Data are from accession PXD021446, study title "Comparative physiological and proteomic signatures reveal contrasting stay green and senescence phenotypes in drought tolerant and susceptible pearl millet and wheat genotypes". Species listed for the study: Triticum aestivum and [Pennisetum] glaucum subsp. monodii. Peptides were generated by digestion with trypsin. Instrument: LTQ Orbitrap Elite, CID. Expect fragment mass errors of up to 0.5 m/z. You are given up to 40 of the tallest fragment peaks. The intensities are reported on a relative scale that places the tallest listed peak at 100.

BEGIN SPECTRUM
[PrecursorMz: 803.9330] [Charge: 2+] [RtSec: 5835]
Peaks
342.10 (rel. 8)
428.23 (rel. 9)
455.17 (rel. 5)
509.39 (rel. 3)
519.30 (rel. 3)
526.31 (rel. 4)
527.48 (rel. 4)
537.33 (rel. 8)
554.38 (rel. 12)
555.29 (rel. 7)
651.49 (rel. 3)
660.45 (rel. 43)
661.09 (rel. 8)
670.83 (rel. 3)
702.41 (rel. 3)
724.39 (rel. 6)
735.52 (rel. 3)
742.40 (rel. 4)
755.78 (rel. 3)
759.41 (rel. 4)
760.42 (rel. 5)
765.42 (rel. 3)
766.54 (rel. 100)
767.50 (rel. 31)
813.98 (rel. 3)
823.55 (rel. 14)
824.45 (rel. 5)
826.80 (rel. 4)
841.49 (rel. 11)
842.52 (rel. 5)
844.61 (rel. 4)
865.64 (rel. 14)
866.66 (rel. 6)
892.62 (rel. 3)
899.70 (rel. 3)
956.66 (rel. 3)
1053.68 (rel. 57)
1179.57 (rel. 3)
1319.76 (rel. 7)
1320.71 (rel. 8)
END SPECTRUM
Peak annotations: y4 at 428.23, y12²⁺ at 660.45, b6-H2O at 724.39, b6 at 742.40, y7 at 766.54, y7+i at 767.50, b7-H2O at 823.55, b7 at 841.49, b7+i at 842.52, y8 at 865.64, y8+i at 866.66, b10 at 1179.57, y12 at 1319.76
Proposed sequence: TWPEDLVPLQPVGR
Match confidence: 90%
Mods: none
Formula: C74H115N19O21
Precursor error: -0.0 ppm
Share of listed intensity explained: 59%
Backbone bonds with an ion: 4 of 13
Residues the ladder does not order: T1-W2, P3-L6, P8-Q10, P11-R14